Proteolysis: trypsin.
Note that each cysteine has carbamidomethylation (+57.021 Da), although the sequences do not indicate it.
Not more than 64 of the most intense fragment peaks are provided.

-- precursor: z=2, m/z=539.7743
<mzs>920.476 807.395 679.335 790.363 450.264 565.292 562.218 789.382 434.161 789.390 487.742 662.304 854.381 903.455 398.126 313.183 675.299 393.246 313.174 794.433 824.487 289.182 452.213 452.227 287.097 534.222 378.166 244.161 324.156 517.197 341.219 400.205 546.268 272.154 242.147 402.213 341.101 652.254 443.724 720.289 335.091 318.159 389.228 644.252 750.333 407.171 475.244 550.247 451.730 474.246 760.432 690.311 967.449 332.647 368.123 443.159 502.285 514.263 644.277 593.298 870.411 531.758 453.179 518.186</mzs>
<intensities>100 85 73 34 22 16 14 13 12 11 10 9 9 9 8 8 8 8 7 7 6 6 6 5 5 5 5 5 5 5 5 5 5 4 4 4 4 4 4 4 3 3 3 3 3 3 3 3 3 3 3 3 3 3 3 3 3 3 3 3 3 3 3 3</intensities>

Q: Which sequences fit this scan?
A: SALQNDGFVK
Assignment confidence: very strong, 99%

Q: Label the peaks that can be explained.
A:
242.147: internal LQ
244.161: a3
272.154: b3
287.097: internal NDG
313.183: internal ALQ
393.246: y3
434.161: internal NDGF
450.264: y4
451.730: y8-H2O²⁺
452.227: y8-NH3²⁺
487.742: y9-NH3²⁺
514.263: b5
565.292: y5
662.304: y6-NH3
679.335: y6
789.390: y7-H2O
790.363: y7-NH3
807.395: y7
903.455: y8-NH3
920.476: y8

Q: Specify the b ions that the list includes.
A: b3 and b5.

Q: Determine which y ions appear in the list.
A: y3, y4, y5, y6, y7 and y8.

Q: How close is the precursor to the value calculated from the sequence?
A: By calculation the m/z is 539.7800, which means an error of -10.6 ppm.

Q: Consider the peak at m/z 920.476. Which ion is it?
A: Ion: y8. m/z: 920.476. Corresponds to the last 8 residues (LQNDGFVK), charge 1+.